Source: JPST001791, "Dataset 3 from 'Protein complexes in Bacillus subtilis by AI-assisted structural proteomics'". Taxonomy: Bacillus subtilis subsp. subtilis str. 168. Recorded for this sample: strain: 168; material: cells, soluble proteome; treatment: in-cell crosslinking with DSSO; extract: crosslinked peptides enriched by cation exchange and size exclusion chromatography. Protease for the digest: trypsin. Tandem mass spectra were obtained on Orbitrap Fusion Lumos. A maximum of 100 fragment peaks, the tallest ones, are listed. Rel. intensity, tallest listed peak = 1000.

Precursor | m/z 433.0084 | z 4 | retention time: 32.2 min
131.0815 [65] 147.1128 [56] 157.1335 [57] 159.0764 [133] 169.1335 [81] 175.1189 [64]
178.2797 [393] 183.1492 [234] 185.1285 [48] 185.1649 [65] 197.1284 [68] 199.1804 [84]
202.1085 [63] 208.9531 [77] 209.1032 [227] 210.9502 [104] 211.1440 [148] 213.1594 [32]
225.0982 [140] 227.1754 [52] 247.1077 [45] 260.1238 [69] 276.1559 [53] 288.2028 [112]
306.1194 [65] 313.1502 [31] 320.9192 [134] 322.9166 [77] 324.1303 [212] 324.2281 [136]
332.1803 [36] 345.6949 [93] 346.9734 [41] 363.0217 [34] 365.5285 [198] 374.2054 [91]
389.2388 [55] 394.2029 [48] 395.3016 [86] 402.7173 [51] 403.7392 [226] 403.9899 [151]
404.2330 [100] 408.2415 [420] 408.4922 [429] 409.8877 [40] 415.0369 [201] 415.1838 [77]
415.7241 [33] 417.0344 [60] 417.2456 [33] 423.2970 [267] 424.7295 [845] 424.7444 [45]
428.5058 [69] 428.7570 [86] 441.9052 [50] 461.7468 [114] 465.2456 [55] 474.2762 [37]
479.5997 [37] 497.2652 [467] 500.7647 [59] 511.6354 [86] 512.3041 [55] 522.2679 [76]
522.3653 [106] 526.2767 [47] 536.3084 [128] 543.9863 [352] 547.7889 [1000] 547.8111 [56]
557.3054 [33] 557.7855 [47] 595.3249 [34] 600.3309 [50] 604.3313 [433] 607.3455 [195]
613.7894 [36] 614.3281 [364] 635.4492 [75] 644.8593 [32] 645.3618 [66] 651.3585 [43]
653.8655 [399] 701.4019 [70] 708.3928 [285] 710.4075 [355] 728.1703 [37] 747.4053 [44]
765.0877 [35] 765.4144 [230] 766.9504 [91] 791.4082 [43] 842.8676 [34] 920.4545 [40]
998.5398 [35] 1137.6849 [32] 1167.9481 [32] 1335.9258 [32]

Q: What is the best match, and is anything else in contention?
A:
- VPIIVLTADRPHELR, firm

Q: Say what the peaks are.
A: 169.1335 = a2 | 175.1189 = y1 | 197.1284 = b2 | 288.2028 = y2 | 324.2281 = internal-PII | 365.5285 = y9(3+) | 395.3016 = a4 | 404.2330 = y6(2+) | 408.2415 = y14(4+) | 408.4922 = y14(4+) iso1 | 417.2456 = y3 | 423.2970 = b4 | 428.5058 = precursor-H2O(4+) | 428.7570 = precursor-H2O(4+) iso1 | 461.7468 = y7(2+) | 497.2652 = y8(2+) | 511.6354 = y13(3+) | 522.3653 = b5 | 543.9863 = y14(3+) | 547.7889 = y9(2+) | 595.3249 = y10-H2O(2+) | 604.3313 = y10(2+) | 635.4492 = b6 | 644.8593 = y11-H2O(2+) | 651.3585 = y5 | 653.8655 = y11(2+) | 701.4019 = y12-H2O(2+) | 710.4075 = y12(2+) | 766.9504 = y13(2+)